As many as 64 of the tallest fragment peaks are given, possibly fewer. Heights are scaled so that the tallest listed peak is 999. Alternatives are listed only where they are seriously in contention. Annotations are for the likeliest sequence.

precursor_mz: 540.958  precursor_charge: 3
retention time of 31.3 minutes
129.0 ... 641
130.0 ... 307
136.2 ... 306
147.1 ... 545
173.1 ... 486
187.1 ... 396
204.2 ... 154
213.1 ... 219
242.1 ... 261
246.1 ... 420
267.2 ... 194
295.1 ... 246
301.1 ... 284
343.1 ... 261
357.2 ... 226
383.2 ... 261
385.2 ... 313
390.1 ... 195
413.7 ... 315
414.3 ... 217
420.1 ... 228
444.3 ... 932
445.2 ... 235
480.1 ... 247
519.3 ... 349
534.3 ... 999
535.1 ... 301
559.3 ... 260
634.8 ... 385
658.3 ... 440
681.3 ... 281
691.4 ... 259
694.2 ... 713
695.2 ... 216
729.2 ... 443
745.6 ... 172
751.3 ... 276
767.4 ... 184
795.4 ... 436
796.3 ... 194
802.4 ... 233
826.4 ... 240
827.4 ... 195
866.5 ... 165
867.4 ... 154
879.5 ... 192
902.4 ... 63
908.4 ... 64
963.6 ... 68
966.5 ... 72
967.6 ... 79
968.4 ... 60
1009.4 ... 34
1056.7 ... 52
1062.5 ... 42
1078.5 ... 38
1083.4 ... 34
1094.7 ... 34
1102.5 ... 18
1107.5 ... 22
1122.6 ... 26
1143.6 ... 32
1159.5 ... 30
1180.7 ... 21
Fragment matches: {"y1": 147.1, "y2": 246.1, "y4": 444.3, "y5": 559.3, "y6": 658.3, "y8": 826.4, "y8^2": 413.7, "b3": 385.2, "b4^2": 242.1, "b6": 694.2, "b7": 795.4, "b9": 963.6, "b10": 1062.5, "y1-H2O": 129.0, "y11-NH3": 1122.6, "y14-H2O^2": 745.6, "b11-H2O": 1159.5, "a3": 357.2, "y4 13C": 445.2, "b6 13C": 695.2, "b7 13C": 796.3}
Top hit: LDRPPDTPAVDPTVK
P(correct): 99%
Mods: none
Elemental formula: C71H117N19O24
Calculated monoisotopic mass: 1619.8519 Da
Explained intensity: 43%
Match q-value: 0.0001

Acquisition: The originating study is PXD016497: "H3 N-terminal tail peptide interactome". Material from Xenopus laevis was analysed. Recorded for this sample: material: egg extract; extract: biotinylated H3.3 N-terminal tail peptide pull-down, streptavidin beads. Peptides were generated by digestion with trypsin. MS2 spectra: HCD, acquired on Orbitrap Fusion. MS2 resolution: low (0.5 m/z tolerance).